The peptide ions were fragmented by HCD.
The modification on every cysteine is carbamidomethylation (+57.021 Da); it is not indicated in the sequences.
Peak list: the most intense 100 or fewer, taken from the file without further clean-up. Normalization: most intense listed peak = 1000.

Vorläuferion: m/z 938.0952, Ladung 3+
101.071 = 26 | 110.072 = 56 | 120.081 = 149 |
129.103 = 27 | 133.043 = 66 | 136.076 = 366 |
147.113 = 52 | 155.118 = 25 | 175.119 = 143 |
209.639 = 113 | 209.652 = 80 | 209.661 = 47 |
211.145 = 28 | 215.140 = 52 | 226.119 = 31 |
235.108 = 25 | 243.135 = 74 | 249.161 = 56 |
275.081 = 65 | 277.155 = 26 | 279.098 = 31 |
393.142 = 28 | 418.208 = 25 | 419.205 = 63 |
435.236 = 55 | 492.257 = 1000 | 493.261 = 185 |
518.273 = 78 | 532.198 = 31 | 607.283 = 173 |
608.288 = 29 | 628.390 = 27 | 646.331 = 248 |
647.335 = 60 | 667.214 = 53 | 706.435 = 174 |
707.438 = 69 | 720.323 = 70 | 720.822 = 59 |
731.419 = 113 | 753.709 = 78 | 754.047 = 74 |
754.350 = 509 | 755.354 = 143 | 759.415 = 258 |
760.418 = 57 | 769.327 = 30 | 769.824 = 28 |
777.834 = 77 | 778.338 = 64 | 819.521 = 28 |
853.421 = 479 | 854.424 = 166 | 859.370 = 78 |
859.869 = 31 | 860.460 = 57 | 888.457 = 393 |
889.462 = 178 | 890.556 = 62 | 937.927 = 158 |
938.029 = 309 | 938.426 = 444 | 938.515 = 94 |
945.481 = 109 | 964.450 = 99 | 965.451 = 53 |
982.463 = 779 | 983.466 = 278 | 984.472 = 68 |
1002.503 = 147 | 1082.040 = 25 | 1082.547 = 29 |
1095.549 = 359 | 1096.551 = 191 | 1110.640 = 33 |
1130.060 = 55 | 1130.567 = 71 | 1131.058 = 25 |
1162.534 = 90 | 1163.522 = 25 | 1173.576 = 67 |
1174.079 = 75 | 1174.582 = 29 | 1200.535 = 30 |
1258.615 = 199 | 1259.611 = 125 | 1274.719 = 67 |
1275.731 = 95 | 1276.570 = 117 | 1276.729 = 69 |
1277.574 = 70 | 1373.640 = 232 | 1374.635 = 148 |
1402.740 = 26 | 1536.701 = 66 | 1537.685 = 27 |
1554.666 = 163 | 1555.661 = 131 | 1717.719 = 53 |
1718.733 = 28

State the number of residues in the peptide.
It has 23 residues.

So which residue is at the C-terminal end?
Arginine, R.

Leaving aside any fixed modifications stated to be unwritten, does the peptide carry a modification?
No.

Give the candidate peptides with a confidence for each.
- FRDVQLEGGCNYDYIEVFDGPYR: 99%

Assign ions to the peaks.
y4 = 492.26; y8 = 982.46; y6 = 754.35; y7 = 853.42; b7 = 888.46; Y immonium = 136.08; y9 = 1095.55; y8 M+1 = 983.47; b6 = 759.42; b5 = 646.33; y11 = 1373.64; y10 = 1258.62; y9 M+1 = 1096.55; y4 M+1 = 493.26; b7 M+1 = 889.46; y5 = 607.28; y7 M+1 = 854.42; b13 = 1554.67; F immonium = 120.08; y11 M+1 = 1374.64; b9 = 1002.50; y6 M+1 = 755.35; y1 = 175.12; b13 M+1 = 1555.66; y10 M+1 = 1259.61; b11 = 1276.57; a6 = 731.42; b8 = 945.48; y8-H2O = 964.45; b10 = 1162.53; b14^2 = 859.37; b4 = 518.27; b13^2 = 777.83; internal LE = 243.14; b11 M+1 = 1277.57; b12^2 = 720.32; y8 M+2 = 984.47; y12 = 1536.70; C(cam) immonium = 133.04; internal CN = 275.08; b13^2 M+1 = 778.34; b3 = 419.21; b5 M+1 = 647.34; b12^2 M+1 = 720.82; a7 = 860.46; b6 M+1 = 760.42; internal YI-CO = 249.16; y3 = 435.24; y8-H2O M+1 = 965.45; b14 = 1717.72; internal LE-CO = 215.14; internal YD = 279.10; b14^2 M+1 = 859.87; b13-NH3^2 = 769.33; y5 M+1 = 608.29; internal NYD = 393.14; b14 M+1 = 1718.73; b13-NH3^2 M+1 = 769.82; Q immonium = 101.07; internal YI = 277.16; y3-NH3 = 418.21

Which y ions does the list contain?
y1, y3, y4, y5, y6, y7, y8, y9, y10, y11 and y12.

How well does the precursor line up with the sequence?
That is an error of +1.4 ppm, since the calculated m/z is 938.0939.

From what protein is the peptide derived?
Scavenger receptor cysteine-rich domain-containing protein DMBT1 (DMBT1, Q9UGM3), residues 2050 to 2072.

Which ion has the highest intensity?
m/z 492.257 is labelled y4, which refers to the last 4 residues (GPYR), charge 1+.